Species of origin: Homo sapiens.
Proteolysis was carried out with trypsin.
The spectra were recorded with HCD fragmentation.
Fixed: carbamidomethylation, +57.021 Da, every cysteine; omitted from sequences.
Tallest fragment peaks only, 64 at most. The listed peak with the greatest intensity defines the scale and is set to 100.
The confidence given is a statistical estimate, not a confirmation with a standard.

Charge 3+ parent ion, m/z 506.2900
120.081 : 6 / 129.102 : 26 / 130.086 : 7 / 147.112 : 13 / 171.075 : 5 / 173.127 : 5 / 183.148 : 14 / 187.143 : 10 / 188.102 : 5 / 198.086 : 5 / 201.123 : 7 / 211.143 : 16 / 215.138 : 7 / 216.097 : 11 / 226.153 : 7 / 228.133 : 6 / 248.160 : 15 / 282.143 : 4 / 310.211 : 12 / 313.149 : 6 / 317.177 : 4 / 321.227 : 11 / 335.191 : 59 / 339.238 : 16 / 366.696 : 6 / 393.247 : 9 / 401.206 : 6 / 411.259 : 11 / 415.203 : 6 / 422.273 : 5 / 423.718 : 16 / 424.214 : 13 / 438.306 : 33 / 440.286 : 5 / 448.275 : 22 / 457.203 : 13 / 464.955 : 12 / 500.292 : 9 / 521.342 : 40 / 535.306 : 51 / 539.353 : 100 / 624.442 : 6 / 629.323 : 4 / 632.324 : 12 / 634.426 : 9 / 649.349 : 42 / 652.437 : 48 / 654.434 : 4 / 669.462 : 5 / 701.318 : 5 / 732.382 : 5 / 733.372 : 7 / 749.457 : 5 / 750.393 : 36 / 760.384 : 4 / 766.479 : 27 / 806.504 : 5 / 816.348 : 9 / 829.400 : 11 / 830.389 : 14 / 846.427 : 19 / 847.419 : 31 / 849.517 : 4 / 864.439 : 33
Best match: KPIVTINTNSISTK isolated at M+1
Estimated confidence: 90%
Molecular formula: C66H118N18O22; Monoisotopic mass: 1514.8668 Da; Bond coverage: 12 of 13; Protein: Zinc finger MYM-type protein 4 (ZMYM4, Q5VZL5); Location: 430-443; Taxon: Homo sapiens; Precursor neutral mass: 1515.848 Da (M+1 peak); Stretches of unproven order: K1-P2
Assigned peaks:
120.081 : 6 (?) / 129.102 : 26 (y1-H2O) / 130.086 : 7 (y1-NH3) / 147.112 : 13 (y1) / 171.075 : 5 (?) / 173.127 : 5 (int. VT-CO) / 183.148 : 14 (?) / 187.143 : 10 (int. TI-CO) / 188.102 : 5 (int. NT-CO) / 198.086 : 5 (int. NT-H2O) / 201.123 : 7 (int. VT) / 211.143 : 16 (b4-NH3^2) / 215.138 : 7 (int. TI) / 216.097 : 11 (int. NT) / 226.153 : 7 (b2) / 228.133 : 6 (int. IN) / 248.160 : 15 (y2) / 282.143 : 4 (?) / 310.211 : 12 (int. PIV) / 313.149 : 6 (?) / 317.177 : 4 (y3-H2O) / 321.227 : 11 (b3-H2O) / 335.191 : 59 (y3) / 339.238 : 16 (b3) / 366.696 : 6 (y7-H2O^2) / 393.247 : 9 (?) / 401.206 : 6 (?) / 411.259 : 11 (int. PIVT) / 415.203 : 6 (?) / 422.273 : 5 (?) / 423.718 : 16 (y8-H2O^2) / 424.214 : 13 (y8-NH3^2) / 438.306 : 33 (b4) / 440.286 : 5 (?) / 448.275 : 22 (y4) / 457.203 : 13 (?) / 464.955 : 12 (?) / 500.292 : 9 (?) / 521.342 : 40 (b5-H2O) / 535.306 : 51 (y5) / 539.353 : 100 (b5) / 624.442 : 6 (a6) / 629.323 : 4 (?) / 632.324 : 12 (y6-NH3) / 634.426 : 9 (b6-H2O) / 649.349 : 42 (y6) / 652.437 : 48 (b6) / 654.434 : 4 (?) / 669.462 : 5 (?) / 701.318 : 5 (?) / 732.382 : 5 (y7-H2O) / 733.372 : 7 (y7-NH3) / 749.457 : 5 (b7-NH3) / 750.393 : 36 (y7) / 760.384 : 4 (?) / 766.479 : 27 (b7) / 806.504 : 5 (?) / 816.348 : 9 (?) / 829.400 : 11 (?) / 830.389 : 14 (?) / 846.427 : 19 (y8-H2O) / 847.419 : 31 (y8-NH3) / 849.517 : 4 (b8-H2O) / 864.439 : 33 (y8)